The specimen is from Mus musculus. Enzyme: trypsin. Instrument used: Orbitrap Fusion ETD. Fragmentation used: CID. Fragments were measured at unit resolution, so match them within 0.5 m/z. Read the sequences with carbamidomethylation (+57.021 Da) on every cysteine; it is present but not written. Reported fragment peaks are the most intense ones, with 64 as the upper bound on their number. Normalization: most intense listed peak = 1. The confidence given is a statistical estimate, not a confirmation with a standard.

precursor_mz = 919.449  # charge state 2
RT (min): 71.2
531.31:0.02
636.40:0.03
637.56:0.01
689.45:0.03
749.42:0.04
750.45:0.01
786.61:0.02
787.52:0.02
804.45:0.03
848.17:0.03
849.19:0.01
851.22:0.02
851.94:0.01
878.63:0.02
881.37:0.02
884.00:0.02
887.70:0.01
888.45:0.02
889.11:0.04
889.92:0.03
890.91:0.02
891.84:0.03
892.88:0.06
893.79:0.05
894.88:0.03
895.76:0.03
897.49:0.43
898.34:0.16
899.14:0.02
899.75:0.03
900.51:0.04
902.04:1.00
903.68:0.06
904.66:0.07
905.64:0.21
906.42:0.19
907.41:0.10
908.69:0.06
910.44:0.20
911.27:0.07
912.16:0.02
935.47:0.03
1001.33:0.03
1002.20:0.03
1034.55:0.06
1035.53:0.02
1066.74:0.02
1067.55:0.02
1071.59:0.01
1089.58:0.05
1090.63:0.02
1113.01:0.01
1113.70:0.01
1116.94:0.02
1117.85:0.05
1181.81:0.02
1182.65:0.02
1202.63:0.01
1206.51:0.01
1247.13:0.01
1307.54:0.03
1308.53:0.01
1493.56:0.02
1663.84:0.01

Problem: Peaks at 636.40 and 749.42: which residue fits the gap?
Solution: Taking the difference yields 113.02, in agreement with leucine or isoleucine (L/I), residue mass 113.08.

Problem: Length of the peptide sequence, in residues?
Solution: It contains 16 residues.

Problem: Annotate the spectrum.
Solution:
531.31	y5
689.45	y7 +GT
804.45	y8 +D
1089.58	y10 +WV
636.40	b5
749.42	b6 +I
935.47	b7 +W
1034.55	b8 +V
1307.54	b11 +DGT
1663.84	b15
910.44	prec-H2O²⁺
637.56	b5+i
750.45	b6+i
1035.53	b8+i
1090.63	y10+i
1308.53	b11+i

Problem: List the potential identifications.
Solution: [+43.0058]-VQAMYIWVDGTGEGLR, probability 90%

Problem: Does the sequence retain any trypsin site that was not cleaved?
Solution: Count: 0.

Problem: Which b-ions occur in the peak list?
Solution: b5, b6, b7, b8, b11 and b15.